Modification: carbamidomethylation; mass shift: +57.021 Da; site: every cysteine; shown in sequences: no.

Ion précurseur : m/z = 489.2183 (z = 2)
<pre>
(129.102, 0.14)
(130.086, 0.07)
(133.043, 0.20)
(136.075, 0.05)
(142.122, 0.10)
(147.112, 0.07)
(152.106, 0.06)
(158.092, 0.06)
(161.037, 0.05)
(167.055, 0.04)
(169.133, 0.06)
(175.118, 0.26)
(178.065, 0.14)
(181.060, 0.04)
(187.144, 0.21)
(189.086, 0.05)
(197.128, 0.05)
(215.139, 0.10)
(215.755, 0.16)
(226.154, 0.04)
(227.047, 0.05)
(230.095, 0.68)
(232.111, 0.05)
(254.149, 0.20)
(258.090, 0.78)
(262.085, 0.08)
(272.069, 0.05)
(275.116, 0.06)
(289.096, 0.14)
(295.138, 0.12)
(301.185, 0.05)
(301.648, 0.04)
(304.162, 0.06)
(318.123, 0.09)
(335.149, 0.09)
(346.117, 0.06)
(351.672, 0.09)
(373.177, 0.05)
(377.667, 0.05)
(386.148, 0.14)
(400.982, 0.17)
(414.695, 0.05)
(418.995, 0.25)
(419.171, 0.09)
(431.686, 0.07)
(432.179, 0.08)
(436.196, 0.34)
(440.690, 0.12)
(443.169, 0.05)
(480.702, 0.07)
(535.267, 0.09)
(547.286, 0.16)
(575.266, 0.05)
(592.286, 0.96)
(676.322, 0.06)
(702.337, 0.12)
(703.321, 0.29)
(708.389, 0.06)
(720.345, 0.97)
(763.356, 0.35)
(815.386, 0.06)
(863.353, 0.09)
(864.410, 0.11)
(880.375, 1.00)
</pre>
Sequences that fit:
#1 PCQGVTCR: 99%
Chemical formula: C37H64N14O13S2
Calculated monoisotopic mass: 976.4219 Da
Intensity explained: 66%
Backbone bonds with an ion: 7 of 7
Taxon: Mus musculus
Precursor neutral mass: 976.422 Da
Peptide ends: one end was not made by the enzyme
Order not fixed by the main ion series: none
Ions assigned:
133.043 → C(cam) immonium
158.092 → y1-NH3
175.118 → y1
230.095 → a2
258.090 → b2
262.085 → int. TC
289.096 → int. CQ
318.123 → y2-NH3
335.149 → y2
346.117 → int. CQG
351.672 → y6-H2O(2+)
386.148 → b3
419.171 → y3-NH3
431.686 → y7-H2O(2+)
432.179 → y7-NH3(2+)
436.196 → y3
440.690 → y7(2+)
443.169 → b4
480.702 → precursor-NH3(2+)
535.267 → y4
592.286 → y5
702.337 → y6-H2O
703.321 → y6-NH3
720.345 → y6
863.353 → y7-NH3
880.375 → y7

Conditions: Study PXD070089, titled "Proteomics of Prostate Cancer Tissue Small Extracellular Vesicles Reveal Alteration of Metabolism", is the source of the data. Derived from Mus musculus. Sample details: material: prostate tissue small extracellular vesicles; extract: ultracentrifugation with iodixanol density cushion. Proteins were cut into peptides with trypsin. MS2 spectra: HCD, acquired on Q Exactive HF.